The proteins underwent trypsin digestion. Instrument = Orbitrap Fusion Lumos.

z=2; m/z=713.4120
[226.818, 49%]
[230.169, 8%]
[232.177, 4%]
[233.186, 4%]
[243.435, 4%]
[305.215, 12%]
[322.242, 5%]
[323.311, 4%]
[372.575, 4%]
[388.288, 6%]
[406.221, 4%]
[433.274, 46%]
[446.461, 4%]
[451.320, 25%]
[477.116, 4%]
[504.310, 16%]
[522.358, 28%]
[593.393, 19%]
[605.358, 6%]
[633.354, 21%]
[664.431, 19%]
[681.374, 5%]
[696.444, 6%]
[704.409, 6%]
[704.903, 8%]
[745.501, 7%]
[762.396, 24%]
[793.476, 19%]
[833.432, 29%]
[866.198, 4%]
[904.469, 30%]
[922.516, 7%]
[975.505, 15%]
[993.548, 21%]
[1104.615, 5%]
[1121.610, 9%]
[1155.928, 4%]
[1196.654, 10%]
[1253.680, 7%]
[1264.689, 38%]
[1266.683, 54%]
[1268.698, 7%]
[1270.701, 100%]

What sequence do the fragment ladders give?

The precursor ion (m/z 713.4120, charge 2+) has a neutral mass of 1424.809 Da.

y ions in order from the C-terminus, measured from water plus a proton (19.018):
y1 451.320: +432.302 = K(+304.21)
y2 522.358: +71.038 = A
y3 593.393: +71.035 = A
y4 664.431: +71.038 = A
y5 793.476: +129.045 = E
y6 922.516: +129.040 = E
y7 993.548: +71.032 = A
Last y ion to MH+: 432.27 = Q with the terminal +304.21

In the b series, reading runs from the N-terminus and begins at a proton (1.007):
b1 433.274: +432.267 = Q with the terminal +304.21
b2 504.310: +71.036 = A
b3 633.354: +129.044 = E
b4 762.396: +129.042 = E
b5 833.432: +71.036 = A
b6 904.469: +71.037 = A
b7 975.505: +71.036 = A
Final b -> MH+ less water: 432.30 = K(+304.21)

Peptide: [TMTpro]-QAEEAAAK[TMTpro] | calculated mass: 1424.812 Da.

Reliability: 99%
Matched peaks: y1 +K[TMTpro] (451.32), y2 +A (522.36), y3 +A (593.39), y4 +A (664.43), y5 +E (793.48), y6 +E (922.52), y7 +A (993.55), b1 +[TMTpro]-Q (433.27), b2 +A (504.31), b3 +E (633.35), b4 +E (762.40), b5 +A (833.43), b6 +A (904.47), b7 +A (975.51), a3 (605.36), prec-H2O++ (704.41), prec-NH3++ (704.90), whole tag (305.22)